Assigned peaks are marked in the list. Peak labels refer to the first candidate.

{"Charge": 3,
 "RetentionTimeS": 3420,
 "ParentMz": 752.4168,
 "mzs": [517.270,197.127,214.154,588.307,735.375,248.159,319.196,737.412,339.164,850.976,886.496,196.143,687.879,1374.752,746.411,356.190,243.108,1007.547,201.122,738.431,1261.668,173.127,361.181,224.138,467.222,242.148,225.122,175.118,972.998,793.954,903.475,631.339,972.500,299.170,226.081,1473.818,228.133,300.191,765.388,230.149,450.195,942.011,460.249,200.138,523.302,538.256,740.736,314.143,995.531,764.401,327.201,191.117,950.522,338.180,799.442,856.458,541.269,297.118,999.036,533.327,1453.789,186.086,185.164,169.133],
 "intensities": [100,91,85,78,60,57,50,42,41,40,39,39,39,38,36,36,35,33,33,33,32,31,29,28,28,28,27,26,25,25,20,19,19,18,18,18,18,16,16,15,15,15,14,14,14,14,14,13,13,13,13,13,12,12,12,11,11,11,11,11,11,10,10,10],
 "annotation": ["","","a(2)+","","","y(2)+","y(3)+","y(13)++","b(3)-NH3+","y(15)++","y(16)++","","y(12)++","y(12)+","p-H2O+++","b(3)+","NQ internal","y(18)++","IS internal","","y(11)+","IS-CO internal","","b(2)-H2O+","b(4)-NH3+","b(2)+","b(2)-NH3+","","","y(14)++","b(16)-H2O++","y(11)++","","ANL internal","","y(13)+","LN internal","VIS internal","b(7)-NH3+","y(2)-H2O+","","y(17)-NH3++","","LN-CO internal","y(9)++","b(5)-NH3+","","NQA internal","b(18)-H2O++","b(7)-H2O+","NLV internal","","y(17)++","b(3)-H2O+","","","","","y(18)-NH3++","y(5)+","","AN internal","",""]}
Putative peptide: QLNQANLVISEIRNETIATK
Match confidence: secure
Modified residues: none; Molecular formula: C96H167N29O33; Monoisotopic mass: 2254.2281 Da; Mass error: +0.2 ppm; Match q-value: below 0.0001; Protein match: ATP synthase subunit b, chloroplastic (atpF, A0T0E9); Organism: Phaeodactylum tricornutum; Order not shown by the fragments: Q1-L2, S10-E11, I12-E15, T16-I17, T19-K20

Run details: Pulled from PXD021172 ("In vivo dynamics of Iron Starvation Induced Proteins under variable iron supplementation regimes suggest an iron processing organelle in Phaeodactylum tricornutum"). Material from Phaeodactylum tricornutum was analysed. The sample: material: cells. Protein cleavage by trypsin. Data were collected on Q Exactive Plus.